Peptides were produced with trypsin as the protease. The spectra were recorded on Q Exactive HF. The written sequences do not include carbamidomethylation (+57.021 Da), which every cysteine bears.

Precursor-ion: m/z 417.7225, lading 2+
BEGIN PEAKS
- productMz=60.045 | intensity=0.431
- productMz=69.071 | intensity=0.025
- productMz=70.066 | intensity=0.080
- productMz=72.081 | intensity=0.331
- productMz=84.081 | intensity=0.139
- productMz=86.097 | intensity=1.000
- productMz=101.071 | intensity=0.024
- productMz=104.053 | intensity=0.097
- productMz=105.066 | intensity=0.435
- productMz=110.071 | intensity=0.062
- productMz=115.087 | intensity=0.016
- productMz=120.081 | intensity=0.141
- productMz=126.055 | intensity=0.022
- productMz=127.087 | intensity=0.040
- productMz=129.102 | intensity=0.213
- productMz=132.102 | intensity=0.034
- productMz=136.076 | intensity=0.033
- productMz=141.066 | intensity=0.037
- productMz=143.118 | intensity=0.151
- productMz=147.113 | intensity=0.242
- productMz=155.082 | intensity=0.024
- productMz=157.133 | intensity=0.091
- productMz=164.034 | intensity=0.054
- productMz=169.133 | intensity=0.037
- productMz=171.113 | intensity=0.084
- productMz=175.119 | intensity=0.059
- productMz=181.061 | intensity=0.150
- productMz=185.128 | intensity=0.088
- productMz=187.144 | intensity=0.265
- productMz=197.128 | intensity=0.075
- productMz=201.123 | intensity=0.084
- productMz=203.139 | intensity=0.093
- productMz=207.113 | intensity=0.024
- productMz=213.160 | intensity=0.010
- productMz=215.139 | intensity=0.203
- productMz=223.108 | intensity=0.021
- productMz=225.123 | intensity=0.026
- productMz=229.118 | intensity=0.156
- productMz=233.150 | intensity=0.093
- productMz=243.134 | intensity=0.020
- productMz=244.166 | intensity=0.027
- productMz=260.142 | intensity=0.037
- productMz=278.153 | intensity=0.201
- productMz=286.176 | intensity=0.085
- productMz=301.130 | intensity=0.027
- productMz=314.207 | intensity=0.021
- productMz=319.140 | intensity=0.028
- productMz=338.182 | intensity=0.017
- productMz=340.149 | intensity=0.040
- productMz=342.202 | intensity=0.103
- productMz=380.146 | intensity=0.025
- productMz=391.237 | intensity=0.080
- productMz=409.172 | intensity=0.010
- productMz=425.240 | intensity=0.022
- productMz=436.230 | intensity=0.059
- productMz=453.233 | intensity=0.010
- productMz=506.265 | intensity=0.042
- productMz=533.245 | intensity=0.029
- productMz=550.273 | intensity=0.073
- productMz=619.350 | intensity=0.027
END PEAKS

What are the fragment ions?
a1 60.05, immonium K-NH3 84.08, immonium L/I 86.10, immonium Q 101.07, immonium M 104.05, y1-H2O 129.10, y1 147.11, y2-H2O 260.14, y2 278.15, LDL internal 342.20, y3 391.24, y4 506.27, y5 619.35

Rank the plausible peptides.
SQLDLMK
Chance of being right: 95%
Next best: -

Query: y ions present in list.
y1, y2, y3, y4 and y5.